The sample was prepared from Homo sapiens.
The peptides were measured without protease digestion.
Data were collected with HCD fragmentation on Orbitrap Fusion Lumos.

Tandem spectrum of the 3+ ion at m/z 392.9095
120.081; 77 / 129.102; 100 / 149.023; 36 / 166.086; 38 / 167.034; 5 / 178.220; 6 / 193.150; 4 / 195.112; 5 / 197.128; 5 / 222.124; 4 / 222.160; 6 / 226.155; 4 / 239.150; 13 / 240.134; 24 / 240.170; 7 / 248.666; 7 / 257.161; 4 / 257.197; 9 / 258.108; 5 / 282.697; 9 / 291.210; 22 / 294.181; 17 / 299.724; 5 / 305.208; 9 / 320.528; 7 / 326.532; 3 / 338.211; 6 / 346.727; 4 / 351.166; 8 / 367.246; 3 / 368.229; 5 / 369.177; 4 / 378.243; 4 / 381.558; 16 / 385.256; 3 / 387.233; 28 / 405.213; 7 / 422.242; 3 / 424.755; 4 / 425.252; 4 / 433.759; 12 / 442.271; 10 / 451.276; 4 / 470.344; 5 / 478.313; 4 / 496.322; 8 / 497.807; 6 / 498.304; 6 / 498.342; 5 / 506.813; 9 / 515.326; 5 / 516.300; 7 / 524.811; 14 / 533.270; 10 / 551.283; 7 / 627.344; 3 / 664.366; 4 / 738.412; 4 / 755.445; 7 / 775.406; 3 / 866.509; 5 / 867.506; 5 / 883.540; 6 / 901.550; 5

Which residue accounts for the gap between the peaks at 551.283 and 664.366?
Measured gap 113.083 versus residue mass 113.084: a match to leucine or isoleucine (L/I).

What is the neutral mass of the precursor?
1175.707 Da; that is (m/z − 1.00728) times 3.

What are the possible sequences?
1. KKKQIEQKF: 0.99

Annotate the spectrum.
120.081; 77 F immonium / 129.102; 100 b2++ / 149.023; 36 unassigned / 166.086; 38 y1 / 167.034; 5 unassigned / 178.220; 6 unassigned / 193.150; 4 b3++ / 195.112; 5 unassigned / 197.128; 5 unassigned / 222.124; 4 unassigned / 222.160; 6 unassigned / 226.155; 4 unassigned / 239.150; 13 unassigned / 240.134; 24 unassigned / 240.170; 7 b2-NH3 / 248.666; 7 b4-NH3++ / 257.161; 4 KQ internal / 257.197; 9 b2 / 258.108; 5 EQ internal / 282.697; 9 unassigned / 291.210; 22 unassigned / 294.181; 17 y2 / 299.724; 5 unassigned / 305.208; 9 b5-NH3++ / 320.528; 7 unassigned / 326.532; 3 unassigned / 338.211; 6 unassigned / 346.727; 4 unassigned / 351.166; 8 unassigned / 367.246; 3 unassigned / 368.229; 5 unassigned / 369.177; 4 unassigned / 378.243; 4 b6++ / 381.558; 16 unassigned / 385.256; 3 KKQ internal / 387.233; 28 prec-NH3+++ / 405.213; 7 y3-NH3 / 422.242; 3 y3 / 424.755; 4 unassigned / 425.252; 4 unassigned / 433.759; 12 b7-NH3++ / 442.271; 10 b7++ / 451.276; 4 unassigned / 470.344; 5 unassigned / 478.313; 4 unassigned / 496.322; 8 b4-NH3 / 497.807; 6 b8-NH3++ / 498.304; 6 b8-NH3++ iso1 / 498.342; 5 KKQI internal / 506.813; 9 unassigned / 515.326; 5 unassigned / 516.300; 7 y8-NH3++ / 524.811; 14 y8++ / 533.270; 10 y4-H2O / 551.283; 7 y4 / 627.344; 3 unassigned / 664.366; 4 y5 / 738.412; 4 unassigned / 755.445; 7 unassigned / 775.406; 3 y6-NH3 / 866.509; 5 b7-NH3 / 867.506; 5 b7-NH3 iso1 / 883.540; 6 b7 / 901.550; 5 unassigned

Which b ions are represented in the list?
b2, b3, b6 and b7.

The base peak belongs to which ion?
The ion b2++ accounts for m/z 129.102: the first 2 residues (KK), charge 2+.